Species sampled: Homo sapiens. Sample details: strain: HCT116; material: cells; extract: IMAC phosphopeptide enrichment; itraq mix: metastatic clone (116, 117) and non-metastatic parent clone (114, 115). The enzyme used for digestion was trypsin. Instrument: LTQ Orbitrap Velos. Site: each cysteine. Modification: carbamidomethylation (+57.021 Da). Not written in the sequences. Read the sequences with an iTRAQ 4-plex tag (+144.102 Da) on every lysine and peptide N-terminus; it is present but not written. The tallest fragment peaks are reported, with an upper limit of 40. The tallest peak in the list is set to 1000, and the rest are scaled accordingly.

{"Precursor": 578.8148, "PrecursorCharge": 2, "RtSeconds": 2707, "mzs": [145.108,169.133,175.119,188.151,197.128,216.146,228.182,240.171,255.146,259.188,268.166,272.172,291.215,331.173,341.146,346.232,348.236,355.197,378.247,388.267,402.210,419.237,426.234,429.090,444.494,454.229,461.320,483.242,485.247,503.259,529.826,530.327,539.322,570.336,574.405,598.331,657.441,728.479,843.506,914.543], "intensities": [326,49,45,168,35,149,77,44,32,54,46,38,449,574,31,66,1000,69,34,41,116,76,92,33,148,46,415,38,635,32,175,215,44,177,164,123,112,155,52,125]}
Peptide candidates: {"ADAT(+79.97)LIGK": 0.99}
Chemical formula: C42[13C]6H86N11[15N]2O17P | Theoretical neutral mass: 1155.6144 Da | Error: +0.5 ppm | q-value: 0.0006 | Protein's organism: Homo sapiens | Observed mass: 1155.615 Da
Marked peaks: 291.215 -> y1; 348.236 -> y2; 461.320 -> y3; 574.405 -> y4; 216.146 -> b1; 331.173 -> b2; 402.210 -> b3; 657.441 -> y5-H3PO4; 728.479 -> y6-H3PO4; 843.506 -> y7-H3PO4; 485.247 -> b4-H3PO4; 598.331 -> b5-H3PO4; 188.151 -> a1; 529.826 -> p-H3PO4²⁺; 145.108 -> cleaved tag; 530.327 -> p-H3PO4²⁺ iso1